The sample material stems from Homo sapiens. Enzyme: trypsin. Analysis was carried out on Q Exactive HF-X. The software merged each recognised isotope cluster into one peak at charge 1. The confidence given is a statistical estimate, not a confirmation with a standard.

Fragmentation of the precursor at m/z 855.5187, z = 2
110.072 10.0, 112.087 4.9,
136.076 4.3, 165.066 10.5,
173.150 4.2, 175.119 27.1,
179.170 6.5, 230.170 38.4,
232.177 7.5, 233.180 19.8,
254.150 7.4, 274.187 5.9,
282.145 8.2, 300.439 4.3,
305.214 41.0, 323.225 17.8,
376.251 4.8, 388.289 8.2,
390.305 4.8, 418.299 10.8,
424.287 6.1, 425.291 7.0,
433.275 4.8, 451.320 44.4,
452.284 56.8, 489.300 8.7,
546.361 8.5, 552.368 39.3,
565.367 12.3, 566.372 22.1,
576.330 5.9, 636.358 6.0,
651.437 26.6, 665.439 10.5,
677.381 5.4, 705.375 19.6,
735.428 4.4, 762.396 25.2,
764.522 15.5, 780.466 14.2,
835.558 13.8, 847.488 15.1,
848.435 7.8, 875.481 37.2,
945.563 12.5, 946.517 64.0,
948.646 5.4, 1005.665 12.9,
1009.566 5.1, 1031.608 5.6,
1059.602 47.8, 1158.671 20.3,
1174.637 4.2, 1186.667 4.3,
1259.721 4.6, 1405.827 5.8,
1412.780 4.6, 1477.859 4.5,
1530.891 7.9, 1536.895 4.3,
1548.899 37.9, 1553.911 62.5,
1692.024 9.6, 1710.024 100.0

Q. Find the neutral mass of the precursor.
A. The calculation (m/z − 1.00728) × 2 returns 1709.023 Da.

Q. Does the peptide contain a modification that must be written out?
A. Yes, report a TMTpro tag on the N-terminus and a TMTpro tag on K11.

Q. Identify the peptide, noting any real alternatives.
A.
  (+304.21)-PSSEGLAIVTK(+304.21), probability 99%

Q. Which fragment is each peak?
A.
| m/z | ion |
|---|---|
| 305.214 | cleaved tag |
| 451.320 | y1+ |
| 489.300 | b2+ |
| 552.368 | y2+ |
| 576.330 | b3+ |
| 651.437 | y3+ |
| 677.381 | a4+ |
| 705.375 | b4+ |
| 762.396 | b5+ |
| 764.522 | y4+ |
| 835.558 | y5+ |
| 847.488 | a6+ |
| 875.481 | b6+ |
| 946.517 | b7+ |
| 948.646 | y6+ |
| 1005.665 | y7+ |
| 1031.608 | a8+ |
| 1059.602 | b8+ |
| 1158.671 | b9+ |
| 1259.721 | b10+ |
| 1710.024 | p+ |

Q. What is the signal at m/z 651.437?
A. Ion: y3+. m/z: 651.437. Corresponds to the last 3 residues (VTK), charge 1+.

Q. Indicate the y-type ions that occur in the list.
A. y1, y2, y3, y4, y5, y6 and y7.

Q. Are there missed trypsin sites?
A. No.

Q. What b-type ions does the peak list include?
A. b2, b3, b4, b5, b6, b7, b8, b9 and b10.